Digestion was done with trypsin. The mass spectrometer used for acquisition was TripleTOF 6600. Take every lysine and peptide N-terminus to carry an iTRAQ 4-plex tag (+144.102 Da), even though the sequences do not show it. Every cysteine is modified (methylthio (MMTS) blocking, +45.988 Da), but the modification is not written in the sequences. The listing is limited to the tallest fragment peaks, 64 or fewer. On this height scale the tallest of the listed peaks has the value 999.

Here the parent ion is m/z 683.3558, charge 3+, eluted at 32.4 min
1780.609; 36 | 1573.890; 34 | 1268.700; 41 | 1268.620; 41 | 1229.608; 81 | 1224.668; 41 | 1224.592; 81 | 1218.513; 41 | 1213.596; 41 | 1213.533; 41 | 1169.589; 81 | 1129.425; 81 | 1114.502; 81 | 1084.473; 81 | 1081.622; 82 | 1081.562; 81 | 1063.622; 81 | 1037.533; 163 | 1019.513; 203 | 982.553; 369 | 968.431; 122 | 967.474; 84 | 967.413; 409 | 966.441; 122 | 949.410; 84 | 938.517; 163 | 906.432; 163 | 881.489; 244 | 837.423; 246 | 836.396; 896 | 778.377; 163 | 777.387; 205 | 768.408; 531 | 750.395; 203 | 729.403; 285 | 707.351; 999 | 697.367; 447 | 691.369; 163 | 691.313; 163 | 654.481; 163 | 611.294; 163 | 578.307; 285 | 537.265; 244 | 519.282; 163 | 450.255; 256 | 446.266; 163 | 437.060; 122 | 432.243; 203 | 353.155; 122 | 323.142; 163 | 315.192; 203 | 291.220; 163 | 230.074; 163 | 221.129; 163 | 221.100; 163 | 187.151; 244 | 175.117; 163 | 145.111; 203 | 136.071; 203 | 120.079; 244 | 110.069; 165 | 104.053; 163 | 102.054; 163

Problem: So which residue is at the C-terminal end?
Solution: The residue is arginine (R).

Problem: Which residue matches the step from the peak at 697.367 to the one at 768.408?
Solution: The gap comes to 71.041. The residue that fits is alanine (A), residue mass 71.037.

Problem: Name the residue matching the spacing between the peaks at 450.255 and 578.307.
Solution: The distance between the peaks is 128.052, which fits the residue mass of glutamine (Q), 128.059.

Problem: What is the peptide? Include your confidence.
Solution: GFTQEEMVTLAGGHTIGR, very strong

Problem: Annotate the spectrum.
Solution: 102.054 = E immonium, 104.053 = M immonium, 110.069 = H immonium, 120.079 = F immonium, 175.117 = y1, 353.155 = int. GGHT, 432.243 = b3-H2O, 446.266 = y4, 450.255 = b3, 578.307 = b4, 697.367 = y7, 707.351 = b5, 750.395 = y8-H2O, 768.408 = y8, 836.396 = b6, 881.489 = y9, 949.410 = b7-H2O, 967.413 = b7, 982.553 = y10, 1063.622 = y11-H2O, 1081.622 = y11

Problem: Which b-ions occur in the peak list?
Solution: b3, b4, b5, b6 and b7.

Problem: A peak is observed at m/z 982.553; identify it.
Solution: The signal at m/z 982.553 corresponds to y10, namely the last 10 residues (TLAGGHTIGR), charge 1+.

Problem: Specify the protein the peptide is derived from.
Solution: peroxidase (COLO4_14382, A0A1R3JSH7), residues 1091 to 1108.

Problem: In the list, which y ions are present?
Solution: y1, y4, y7, y8, y9, y10 and y11.